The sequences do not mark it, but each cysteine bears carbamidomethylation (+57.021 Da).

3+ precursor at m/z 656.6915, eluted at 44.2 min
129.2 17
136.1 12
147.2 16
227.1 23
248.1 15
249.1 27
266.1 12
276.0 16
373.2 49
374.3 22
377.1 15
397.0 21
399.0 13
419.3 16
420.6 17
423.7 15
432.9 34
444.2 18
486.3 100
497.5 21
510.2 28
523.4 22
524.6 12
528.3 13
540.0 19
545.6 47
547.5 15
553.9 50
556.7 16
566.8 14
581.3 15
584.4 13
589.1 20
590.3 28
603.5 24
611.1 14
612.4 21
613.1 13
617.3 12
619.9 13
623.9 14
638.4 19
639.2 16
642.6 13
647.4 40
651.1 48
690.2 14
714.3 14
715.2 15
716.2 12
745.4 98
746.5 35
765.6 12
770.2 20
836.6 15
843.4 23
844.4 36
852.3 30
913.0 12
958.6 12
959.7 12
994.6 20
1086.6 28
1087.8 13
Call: QHQFNKVELVSITAPEK [secure, 99%]
Bond coverage: 7 of 16; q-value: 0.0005; Protein's organism: Methylorubrum extorquens; Residues the ladder does not order: Q1-H2, Q3-V7, E8-L9, S11-T13, P15-E16
Peak identities: 147.2 = y1; 248.1 = b2-18; 249.1 = b2-17; 266.1 = b2; 373.2 = y3; 377.1 = b3-17; 444.2 = y4; 553.9 = b9-18^2; 612.4 = b10^2; 745.4 = y7; 746.5 = y7 13C; 844.4 = y8; 852.3 = y15^2; 1086.6 = y10

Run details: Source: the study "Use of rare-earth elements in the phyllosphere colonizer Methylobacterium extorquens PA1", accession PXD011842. Sample from Methylorubrum extorquens PA1. The digest was prepared with trypsin. How were the spectra acquired? On Orbitrap Fusion, using HCD. Fragment masses are of low resolution, good to about 0.5 m/z.